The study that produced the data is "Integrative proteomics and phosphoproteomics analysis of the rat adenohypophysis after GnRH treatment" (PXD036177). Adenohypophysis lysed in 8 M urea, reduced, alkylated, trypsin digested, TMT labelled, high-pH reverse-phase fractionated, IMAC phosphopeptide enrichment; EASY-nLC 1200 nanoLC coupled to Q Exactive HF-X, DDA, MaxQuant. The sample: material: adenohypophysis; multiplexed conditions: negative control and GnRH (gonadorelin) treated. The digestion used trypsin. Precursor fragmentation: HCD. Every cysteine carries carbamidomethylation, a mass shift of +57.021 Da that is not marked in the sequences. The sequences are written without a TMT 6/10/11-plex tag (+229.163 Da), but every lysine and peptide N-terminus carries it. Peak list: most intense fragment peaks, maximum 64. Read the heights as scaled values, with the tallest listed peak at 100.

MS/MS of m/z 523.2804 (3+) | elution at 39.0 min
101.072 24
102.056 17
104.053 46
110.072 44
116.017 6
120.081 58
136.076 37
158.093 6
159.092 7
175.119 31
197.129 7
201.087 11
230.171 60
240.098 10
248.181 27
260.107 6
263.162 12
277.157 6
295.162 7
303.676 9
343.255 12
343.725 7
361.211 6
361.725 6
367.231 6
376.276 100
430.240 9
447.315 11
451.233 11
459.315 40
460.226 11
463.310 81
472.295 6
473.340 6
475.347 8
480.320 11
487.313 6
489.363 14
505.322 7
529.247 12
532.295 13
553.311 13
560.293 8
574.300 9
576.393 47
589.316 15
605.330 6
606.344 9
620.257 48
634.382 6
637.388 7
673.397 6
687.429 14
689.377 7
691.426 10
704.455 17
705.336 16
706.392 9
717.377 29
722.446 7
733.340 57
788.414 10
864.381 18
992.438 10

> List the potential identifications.
DDCLMQLSK [99%]

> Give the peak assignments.
- immonium Q, 101.072
- immonium M, 104.053
- whole tag, 230.171
- y4-18^2, 343.725
- y1, 376.276
- b2, 460.226
- y2, 463.310
- y3, 576.393
- b3, 620.257
- y4-17, 687.429
- y4, 704.455
- b4, 733.340
- b5, 864.381
- b6, 992.438

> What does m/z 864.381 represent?
Identity of m/z 864.381: b5 - the first 5 residues (DDCLM), charge 1+.